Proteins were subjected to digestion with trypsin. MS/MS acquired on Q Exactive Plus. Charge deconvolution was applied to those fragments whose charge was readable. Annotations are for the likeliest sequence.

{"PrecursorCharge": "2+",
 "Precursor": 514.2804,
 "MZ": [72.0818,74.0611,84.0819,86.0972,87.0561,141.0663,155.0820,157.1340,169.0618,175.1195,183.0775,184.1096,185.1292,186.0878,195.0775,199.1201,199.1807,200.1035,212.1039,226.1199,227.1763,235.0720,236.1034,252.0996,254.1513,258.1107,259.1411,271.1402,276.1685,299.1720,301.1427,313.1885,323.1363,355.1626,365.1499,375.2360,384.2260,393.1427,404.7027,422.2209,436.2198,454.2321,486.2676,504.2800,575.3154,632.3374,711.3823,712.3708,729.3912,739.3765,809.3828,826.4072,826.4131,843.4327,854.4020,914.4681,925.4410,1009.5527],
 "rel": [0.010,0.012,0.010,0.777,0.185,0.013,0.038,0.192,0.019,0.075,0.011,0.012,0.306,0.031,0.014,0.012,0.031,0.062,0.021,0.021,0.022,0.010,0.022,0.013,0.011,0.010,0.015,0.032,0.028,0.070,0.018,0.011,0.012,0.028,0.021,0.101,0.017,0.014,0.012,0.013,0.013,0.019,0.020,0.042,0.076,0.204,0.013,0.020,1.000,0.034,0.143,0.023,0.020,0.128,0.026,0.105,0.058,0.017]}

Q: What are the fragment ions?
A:
- 729.3912: y7
- 86.0972: imm. L/I
- 185.1292: b2
- 632.3374: y6
- 157.1340: a2
- 87.0561: imm. N
- 843.4327: y8
- 914.4681: y9
- 375.2360: y3
- 575.3154: y5
- 175.1195: y1
- 299.1720: b3
- 504.2800: y4
- 155.0820: int PG
- 186.0878: int AN
- 355.1626: int PGAE
- 276.1685: y2
- 826.4072: y8-17
- 212.1039: int NP
- 226.1199: int PGA
- 486.2676: y4-18
- 712.3708: y7-17
- 454.2321: int PGAEV
- 259.1411: y2-17
- 436.2198: b5-17
- 711.3823: y7-18
- 422.2209: y8^2
- 74.0611: imm. T
- 184.1096: int NP-28
- 258.1107: int GAE
- 72.0818: imm. V

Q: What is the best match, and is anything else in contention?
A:
* IANPGAEVTR, probability 0.99